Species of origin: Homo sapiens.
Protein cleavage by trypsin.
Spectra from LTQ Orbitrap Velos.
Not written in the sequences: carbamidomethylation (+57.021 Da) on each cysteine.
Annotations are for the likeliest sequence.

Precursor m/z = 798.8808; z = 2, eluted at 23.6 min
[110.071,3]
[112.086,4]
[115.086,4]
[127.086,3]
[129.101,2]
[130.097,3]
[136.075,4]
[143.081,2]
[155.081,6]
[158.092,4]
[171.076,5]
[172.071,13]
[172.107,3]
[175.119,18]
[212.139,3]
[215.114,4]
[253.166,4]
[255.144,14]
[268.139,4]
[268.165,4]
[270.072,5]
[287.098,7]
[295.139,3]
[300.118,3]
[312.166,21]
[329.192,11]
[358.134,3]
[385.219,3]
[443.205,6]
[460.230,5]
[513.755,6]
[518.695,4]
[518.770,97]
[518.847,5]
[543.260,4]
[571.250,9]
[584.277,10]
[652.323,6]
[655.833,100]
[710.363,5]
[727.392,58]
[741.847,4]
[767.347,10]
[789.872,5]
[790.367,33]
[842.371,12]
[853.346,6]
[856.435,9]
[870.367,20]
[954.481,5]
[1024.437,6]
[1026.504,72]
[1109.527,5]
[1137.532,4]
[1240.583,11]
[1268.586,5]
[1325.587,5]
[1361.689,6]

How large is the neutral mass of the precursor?
First m/z − 1.00728, then × 2: 1595.747 Da.

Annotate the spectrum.
112.086 [imm. R-NH3] | 127.086 [int(PG-CO)] | 143.081 [int(P[Oxidation]G-CO)] | 155.081 [int(PG)] | 158.092 [y1-NH3] | 171.076 [int(P[Oxidation]G)] | 172.071 [b2] | 175.119 [y1] | 255.144 [y2-NH3] | 268.165 [int(PGL)] | 270.072 [b3-NH3] | 287.098 [b3] | 300.118 [int(P[Oxidation]GE)] | 312.166 [y3-NH3] | 329.192 [y3] | 358.134 [b4] | 443.205 [y4-NH3] | 460.230 [y4] | 513.755 [y10²⁺] | 543.260 [a6] | 571.250 [b6] | 655.833 [y13²⁺] | 710.363 [y7-NH3] | 727.392 [y7] | 741.847 [y15²⁺] | 789.872 [precursor-H2O²⁺] | 790.367 [precursor-NH3²⁺] | 842.371 [a9] | 853.346 [b9-NH3] | 856.435 [y8] | 870.367 [b9] | 1024.437 [b11] | 1026.504 [y10] | 1109.527 [a12] | 1137.532 [b12] | 1268.586 [b13] | 1325.587 [b14]

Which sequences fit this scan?
  NGDAGRP[Oxidation]GEPGLMGPR - firm, 99%

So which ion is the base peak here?
m/z 655.833 is y13²⁺: the last 13 residues (AGRPGEPGLMGPR), charge 2+.